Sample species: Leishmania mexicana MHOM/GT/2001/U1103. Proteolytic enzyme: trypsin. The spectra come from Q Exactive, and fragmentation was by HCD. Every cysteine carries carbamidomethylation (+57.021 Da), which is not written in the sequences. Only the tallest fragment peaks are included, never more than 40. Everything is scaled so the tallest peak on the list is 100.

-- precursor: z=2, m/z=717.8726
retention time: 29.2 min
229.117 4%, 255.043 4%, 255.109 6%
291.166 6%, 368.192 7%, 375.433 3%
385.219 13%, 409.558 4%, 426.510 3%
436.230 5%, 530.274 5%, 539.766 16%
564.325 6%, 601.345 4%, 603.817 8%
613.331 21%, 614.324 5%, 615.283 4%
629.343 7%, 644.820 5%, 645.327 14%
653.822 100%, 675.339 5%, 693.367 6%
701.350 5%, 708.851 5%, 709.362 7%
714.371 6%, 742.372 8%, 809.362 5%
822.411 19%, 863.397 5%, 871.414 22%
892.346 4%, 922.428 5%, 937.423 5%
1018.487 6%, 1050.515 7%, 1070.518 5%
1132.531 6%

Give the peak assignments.
229.117 → b(2)
368.192 → b(3)-NH3
385.219 → b(3)
564.325 → y(4)
603.817 → y(9) 2+
613.331 → b(5)
644.820 → b(10) 2+
693.367 → y(5)
709.362 → prec-NH3 2+
742.372 → b(6)
822.411 → y(6)
871.414 → b(7)
937.423 → y(7)
1018.487 → b(8)
1050.515 → y(8)
1132.531 → b(9)

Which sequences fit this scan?
LDRLDEEFNRK, probability 99%

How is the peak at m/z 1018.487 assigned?
That's b(8) at m/z 1018.487, in other words the first 8 residues (LDRLDEEF), charge 1+.

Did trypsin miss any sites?
2 missed: after R3 and R10.

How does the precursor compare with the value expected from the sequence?
The expected m/z is 717.8704, making the error +3.0 ppm.